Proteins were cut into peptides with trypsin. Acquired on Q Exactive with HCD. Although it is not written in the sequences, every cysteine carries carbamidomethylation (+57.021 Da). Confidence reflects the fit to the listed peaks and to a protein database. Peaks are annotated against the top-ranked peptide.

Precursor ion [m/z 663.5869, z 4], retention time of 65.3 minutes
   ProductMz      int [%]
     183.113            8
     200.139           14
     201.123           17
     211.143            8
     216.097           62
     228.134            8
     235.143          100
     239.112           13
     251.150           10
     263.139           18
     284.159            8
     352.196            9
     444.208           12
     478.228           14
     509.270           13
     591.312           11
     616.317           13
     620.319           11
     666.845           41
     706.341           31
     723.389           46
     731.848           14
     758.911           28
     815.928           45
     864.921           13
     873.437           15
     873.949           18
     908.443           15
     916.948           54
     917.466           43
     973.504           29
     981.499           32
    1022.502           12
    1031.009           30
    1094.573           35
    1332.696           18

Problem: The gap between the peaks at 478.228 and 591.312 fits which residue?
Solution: The separation is 113.084, consistent with leucine or isoleucine (L/I) at residue mass 113.084.

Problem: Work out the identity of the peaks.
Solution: 183.113 VT-H2O internal | 200.139 NI-CO internal | 201.123 VT internal | 216.097 TN internal | 228.134 NI internal | 235.143 a2 | 239.112 TH internal | 251.150 HI internal | 263.139 b2 | 352.196 ITH internal | 444.208 TNID internal | 478.228 b4 | 509.270 y4 | 591.312 b5 | 616.317 y9 2+ | 666.845 y10 2+ | 706.341 b6 | 723.389 y11 2+ | 758.911 y12 2+ | 815.928 y13 2+ | 864.921 y14-NH3 2+ | 873.437 y14 2+ | 908.443 y15-NH3 2+ | 916.948 y15 2+ | 973.504 y16 2+ | 981.499 y7 | 1022.502 y17-NH3 2+ | 1031.009 y17 2+ | 1094.573 y8 | 1332.696 y10

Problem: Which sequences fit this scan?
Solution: YVTNIDLSDNAITHITK(gg)ESFQK - very strong, 99%

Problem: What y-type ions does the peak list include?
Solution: y4, y7, y8, y9, y10, y11, y12, y13, y14, y15, y16 and y17.

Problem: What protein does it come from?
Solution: Toll-like receptor 8 (Tlr8, P58682), residues 64 to 85.